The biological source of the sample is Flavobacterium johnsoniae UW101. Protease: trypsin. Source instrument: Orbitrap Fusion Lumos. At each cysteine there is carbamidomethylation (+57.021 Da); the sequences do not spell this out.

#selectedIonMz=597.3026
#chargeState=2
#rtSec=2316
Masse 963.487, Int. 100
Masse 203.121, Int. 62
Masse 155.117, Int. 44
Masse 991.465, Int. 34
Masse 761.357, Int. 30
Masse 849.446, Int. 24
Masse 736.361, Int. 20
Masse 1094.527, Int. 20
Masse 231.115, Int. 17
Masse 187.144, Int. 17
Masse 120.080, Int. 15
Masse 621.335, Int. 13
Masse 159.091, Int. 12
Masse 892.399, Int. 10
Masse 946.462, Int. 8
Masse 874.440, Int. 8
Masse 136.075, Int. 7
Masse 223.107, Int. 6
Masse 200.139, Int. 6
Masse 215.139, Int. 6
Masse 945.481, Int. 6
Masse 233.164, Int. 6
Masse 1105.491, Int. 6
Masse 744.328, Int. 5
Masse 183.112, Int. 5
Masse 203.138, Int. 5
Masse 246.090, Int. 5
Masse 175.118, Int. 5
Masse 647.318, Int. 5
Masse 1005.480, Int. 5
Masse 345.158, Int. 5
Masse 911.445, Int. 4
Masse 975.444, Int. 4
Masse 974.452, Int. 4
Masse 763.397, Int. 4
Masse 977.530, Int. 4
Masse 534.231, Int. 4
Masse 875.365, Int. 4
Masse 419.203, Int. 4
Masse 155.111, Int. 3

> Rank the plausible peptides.
VMNLDRFDLA
Estimated confidence: almost certain

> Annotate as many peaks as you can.
F immonium at 120.080, a2 at 203.121, y2 at 203.138, b2 at 231.115, internal MN at 246.090, b3 at 345.158, internal DRF at 419.203, internal DRFD at 534.231, y5 at 621.335, y6 at 736.361, y7 at 849.446, y8-H2O at 945.481, y8-NH3 at 946.462, y8 at 963.487, b8 at 991.465, y9 at 1094.527

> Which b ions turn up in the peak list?
b2, b3 and b8.

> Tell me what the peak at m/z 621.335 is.
m/z 621.335: y5, the last 5 residues (RFDLA), charge 1+.

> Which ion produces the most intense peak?
m/z 963.487 represents y8, namely the last 8 residues (NLDRFDLA), charge 1+.